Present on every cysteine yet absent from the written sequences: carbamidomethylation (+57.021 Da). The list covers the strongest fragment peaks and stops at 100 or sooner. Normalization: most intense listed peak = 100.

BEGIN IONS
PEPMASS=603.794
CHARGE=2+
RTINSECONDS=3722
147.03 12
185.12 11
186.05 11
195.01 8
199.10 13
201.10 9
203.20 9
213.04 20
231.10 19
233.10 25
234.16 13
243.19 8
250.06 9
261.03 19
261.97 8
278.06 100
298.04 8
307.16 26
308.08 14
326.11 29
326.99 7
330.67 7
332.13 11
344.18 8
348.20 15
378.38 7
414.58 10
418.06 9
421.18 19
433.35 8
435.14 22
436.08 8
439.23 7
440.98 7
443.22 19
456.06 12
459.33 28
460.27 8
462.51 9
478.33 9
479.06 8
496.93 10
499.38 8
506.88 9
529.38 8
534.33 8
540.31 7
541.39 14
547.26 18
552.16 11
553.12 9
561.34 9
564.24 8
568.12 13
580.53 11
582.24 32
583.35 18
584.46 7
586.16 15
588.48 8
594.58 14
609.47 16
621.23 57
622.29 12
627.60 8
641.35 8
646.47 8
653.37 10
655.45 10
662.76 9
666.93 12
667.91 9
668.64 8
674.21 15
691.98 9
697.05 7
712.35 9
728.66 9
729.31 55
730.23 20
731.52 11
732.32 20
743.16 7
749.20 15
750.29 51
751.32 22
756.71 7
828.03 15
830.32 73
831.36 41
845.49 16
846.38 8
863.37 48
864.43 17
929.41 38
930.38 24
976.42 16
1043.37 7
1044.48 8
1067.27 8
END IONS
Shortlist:
- YNVTFFSNSK (prob. 0.99)
Mods: none; Theoretical neutral mass: 1205.5717 Da; Bonds covered: 7 of 9; Order not shown by the fragments: Y1-N2, N8-S9
Peak labels: y1 = 147.03, a2 = 250.06, b2-NH3 = 261.03, b2 = 278.06, y3 = 348.20, y4 = 435.14, y4 isotope = 436.08, y5-H2O = 564.24, y5 = 582.24, y6 = 729.31, y6 isotope = 730.23, y7 = 830.32, y7 isotope = 831.36, y8 = 929.41, y8 isotope = 930.38

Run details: The sample material stems from Filifactor alocis. Conditions of this sample: material: cells; medium: fastidious anaerobe agar; time: 3 days; extract: tryptic digest (PreOmics iST). Digest: trypsin. How were the spectra acquired? On Orbitrap Fusion, using HCD. Fragment m/z values are accurate only to about 0.5.